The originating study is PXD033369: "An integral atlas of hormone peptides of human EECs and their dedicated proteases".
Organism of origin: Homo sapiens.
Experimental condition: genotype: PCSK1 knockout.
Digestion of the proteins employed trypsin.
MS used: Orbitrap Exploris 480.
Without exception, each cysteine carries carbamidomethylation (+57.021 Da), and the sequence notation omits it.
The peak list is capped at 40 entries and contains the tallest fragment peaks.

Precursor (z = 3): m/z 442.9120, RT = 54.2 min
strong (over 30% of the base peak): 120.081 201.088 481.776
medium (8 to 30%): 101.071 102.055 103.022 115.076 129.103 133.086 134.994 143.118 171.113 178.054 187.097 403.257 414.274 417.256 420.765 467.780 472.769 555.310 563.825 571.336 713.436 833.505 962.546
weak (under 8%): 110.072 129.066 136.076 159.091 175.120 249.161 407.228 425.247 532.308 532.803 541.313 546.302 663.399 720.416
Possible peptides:
1. GGHKLGLGLEFQA [more likely than not, 75%]
Observed mass: 1325.714 Da
Peak identities: imm Q = 101.07, imm E = 102.06, imm H = 110.07, imm F = 120.08, internal-LG-CO = 143.12, internal-LG = 171.11, y2-NH3 = 201.09, b9++ = 417.26, b10-H2O++ = 472.77, b10++ = 481.78, b6-H2O = 532.31, b11-H2O++ = 546.30, b11++ = 555.31, b7 = 663.40, b8 = 720.42, b9 = 833.51, b10 = 962.55